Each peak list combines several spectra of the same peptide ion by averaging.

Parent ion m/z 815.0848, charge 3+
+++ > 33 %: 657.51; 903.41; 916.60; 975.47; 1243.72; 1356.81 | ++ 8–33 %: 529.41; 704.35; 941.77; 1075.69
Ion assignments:
- 657.51: y6
- 903.41: b7
- 1243.72: y12
- 1356.81: y13
Candidate: DHEYMLNALLSQLGSNPASVRK 60%; or none of these 40%

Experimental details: Organism: Zea mays. MS/MS fragmentation: HCD. The fragment scans are low resolution (about ±0.5 m/z).